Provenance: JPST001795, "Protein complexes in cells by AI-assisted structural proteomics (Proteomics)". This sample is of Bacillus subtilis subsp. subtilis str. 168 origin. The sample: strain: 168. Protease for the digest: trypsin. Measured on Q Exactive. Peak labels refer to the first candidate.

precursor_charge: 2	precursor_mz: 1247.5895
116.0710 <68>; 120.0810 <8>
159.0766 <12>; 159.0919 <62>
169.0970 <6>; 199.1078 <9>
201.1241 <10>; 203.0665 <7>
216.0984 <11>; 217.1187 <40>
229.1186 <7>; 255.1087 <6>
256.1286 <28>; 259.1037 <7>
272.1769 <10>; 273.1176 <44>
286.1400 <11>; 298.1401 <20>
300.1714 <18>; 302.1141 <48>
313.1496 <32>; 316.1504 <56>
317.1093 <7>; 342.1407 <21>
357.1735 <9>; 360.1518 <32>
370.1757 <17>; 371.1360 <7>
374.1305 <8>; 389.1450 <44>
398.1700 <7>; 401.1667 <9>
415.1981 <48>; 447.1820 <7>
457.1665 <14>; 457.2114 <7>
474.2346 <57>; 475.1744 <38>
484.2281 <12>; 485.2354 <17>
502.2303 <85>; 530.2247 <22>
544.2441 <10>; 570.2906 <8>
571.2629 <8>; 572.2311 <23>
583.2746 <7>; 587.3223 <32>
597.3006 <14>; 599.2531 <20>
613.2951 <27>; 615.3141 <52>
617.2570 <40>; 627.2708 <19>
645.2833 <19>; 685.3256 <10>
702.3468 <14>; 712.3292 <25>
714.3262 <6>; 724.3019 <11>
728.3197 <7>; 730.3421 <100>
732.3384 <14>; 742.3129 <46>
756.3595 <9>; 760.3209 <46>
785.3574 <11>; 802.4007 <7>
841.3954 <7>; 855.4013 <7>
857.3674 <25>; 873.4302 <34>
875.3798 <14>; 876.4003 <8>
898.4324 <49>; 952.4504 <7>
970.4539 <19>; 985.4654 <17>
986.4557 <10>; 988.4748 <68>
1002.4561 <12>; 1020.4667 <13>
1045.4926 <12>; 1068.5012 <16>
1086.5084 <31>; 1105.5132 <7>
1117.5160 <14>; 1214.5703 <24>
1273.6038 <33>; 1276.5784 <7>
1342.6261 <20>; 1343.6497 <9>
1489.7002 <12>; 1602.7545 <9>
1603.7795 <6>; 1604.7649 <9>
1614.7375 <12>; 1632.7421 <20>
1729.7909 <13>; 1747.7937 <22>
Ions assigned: 613.30 (y5), 985.47 (y8), 357.17 (b4), 898.43 (b9), 1604.76 (b15-18)
Sequences that fit:
* IGEGSPDLELYATYLQMHDDVK	0.30
* IGEGSPDLEIYATYLQMHDDVK	0.30
Measured neutral mass: 2493.164 Da